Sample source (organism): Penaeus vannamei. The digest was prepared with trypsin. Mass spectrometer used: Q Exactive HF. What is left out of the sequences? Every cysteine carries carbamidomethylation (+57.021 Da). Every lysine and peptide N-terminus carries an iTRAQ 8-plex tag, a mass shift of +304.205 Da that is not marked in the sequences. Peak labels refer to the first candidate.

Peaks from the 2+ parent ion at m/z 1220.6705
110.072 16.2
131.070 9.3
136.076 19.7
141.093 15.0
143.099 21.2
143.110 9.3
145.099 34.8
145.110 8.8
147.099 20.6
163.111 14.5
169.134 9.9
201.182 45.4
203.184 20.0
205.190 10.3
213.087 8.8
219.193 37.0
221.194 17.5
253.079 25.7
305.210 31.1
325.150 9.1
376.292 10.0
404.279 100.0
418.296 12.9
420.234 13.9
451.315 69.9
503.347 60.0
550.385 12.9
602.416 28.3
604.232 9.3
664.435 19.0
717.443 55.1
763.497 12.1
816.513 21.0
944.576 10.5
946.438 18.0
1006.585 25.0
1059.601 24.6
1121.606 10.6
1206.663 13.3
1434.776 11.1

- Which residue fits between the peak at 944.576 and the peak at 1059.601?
  Observed 115.025, residue mass 115.027, matched to aspartate (D).

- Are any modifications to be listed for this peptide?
  Yes, it is modified: deamidation on N10.

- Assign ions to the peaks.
  y1 (451.315); y2 (550.385); y3 (664.435); y4 (763.497); y7 (1006.585); y8 (1121.606); b1 (404.279); b2 (503.347); b3 (602.416); b4 (717.443); b5 (816.513); b6 (944.576); b7 (1059.601); b8 (1206.663); b10 (1434.776); a1 (376.292); whole tag (305.210)

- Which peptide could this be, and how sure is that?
  VVVDVQDFIN(deam)GGEVNVK
How sure: 0.99
Runners-up: none

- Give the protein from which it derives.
  SHSP domain-containing protein (C7M84_019848, A0A3R7NMZ6), residues 274 to 290.